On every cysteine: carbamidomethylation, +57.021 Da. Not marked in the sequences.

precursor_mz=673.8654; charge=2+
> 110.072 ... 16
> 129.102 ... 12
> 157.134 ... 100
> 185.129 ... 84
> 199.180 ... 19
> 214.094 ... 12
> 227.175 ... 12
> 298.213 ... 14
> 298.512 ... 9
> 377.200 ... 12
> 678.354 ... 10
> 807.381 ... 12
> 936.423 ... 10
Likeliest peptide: AILLEEGMLTEK [99%]
PTMs: none; Precursor mass error: -0.0 ppm; Intensity explained: 88%; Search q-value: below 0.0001; Neutral mass: 1345.716 Da; Residues the ladder does not order: A1-I2, G7-L9, T10-K12
Annotated peaks:
y(1)-H2O	129.102
a(2)	157.134
b(2)	185.129
internal-IL-CO	199.180
internal-IL	227.175
b(3)	298.213
y(3)	377.200
y(6)	678.354
y(7)	807.381
y(8)	936.423

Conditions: Origin (species): Microbacterium sp. LEw-1055. The sample: strain: Viu22. Protease: trypsin. Analysis was carried out on Q Exactive HF.